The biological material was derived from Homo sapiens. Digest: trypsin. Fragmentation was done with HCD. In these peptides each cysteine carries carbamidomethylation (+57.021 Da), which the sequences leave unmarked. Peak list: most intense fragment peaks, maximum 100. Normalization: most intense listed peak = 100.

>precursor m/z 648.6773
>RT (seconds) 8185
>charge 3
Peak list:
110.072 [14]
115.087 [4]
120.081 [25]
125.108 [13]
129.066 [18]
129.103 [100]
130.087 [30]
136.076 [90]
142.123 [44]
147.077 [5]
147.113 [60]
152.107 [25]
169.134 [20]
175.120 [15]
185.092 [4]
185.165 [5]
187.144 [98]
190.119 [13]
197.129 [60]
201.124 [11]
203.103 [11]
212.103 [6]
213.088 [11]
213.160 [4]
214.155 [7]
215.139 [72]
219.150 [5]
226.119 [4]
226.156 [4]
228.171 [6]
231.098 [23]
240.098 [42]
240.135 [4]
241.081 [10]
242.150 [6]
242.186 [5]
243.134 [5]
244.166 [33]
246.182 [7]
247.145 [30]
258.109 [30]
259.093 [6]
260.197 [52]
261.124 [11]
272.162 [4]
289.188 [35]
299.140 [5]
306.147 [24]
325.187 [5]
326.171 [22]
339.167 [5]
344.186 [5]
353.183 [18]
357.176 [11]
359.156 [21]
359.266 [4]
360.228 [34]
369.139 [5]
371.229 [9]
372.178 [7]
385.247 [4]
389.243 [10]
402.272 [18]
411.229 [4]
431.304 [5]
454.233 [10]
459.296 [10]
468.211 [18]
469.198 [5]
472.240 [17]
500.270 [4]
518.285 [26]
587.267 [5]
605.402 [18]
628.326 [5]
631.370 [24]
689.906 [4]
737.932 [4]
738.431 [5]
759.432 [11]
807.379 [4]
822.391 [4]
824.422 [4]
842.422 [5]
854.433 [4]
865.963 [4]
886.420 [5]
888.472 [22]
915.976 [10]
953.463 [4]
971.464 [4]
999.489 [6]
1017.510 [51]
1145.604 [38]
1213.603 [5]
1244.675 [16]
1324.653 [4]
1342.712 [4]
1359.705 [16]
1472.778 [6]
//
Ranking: {"LTEQLDVKEEQIEELK": "very high"}
Formula: C84H142N20O32
Calculated monoisotopic mass: 1943.0099 Da
Error: +0.1 ppm
Cleavages seen: 15 of 15
Protein match: Thyroid receptor-interacting protein 11 (TRIP11, Q15643)
Taxon: Homo sapiens
Stretches of unproven order: none
Ion assignments: 147.113 -> y(1) +K, 260.197 -> y(2) +L, 389.243 -> y(3) +E, 518.285 -> y(4) +E, 631.370 -> y(5) +I, 759.432 -> y(6) +Q, 888.472 -> y(7) +E, 1017.510 -> y(8) +E, 1145.604 -> y(9) +K, 1244.675 -> y(10) +V, 1359.705 -> y(11) +D, 1472.778 -> y(12) +L, 915.976 -> y(15) 2+ +TEQ, 215.139 -> b(2) +LT, 344.186 -> b(3) +E, 472.240 -> b(4) +Q, 129.103 -> y(1)-H2O, 130.087 -> y(1)-NH3, 242.186 -> y(2)-H2O, 371.229 -> y(3)-H2O, 500.270 -> y(4)-H2O, 999.489 -> y(8)-H2O, 197.129 -> b(2)-H2O, 326.171 -> b(3)-H2O, 454.233 -> b(4)-H2O, 187.144 -> a(2), 203.103 -> TE-CO internal, 213.088 -> TE-H2O internal, 214.155 -> QL-CO internal, 228.171 -> VK internal, 231.098 -> TE internal, 240.098 -> EQ-H2O internal, 241.081 -> EE-H2O internal, 242.150 -> QL internal, 243.134 -> IE internal, 258.109 -> EQ internal, 259.093 -> EE internal, 357.176 -> QLD internal, 359.156 -> TEQ internal, 372.178 -> IEE internal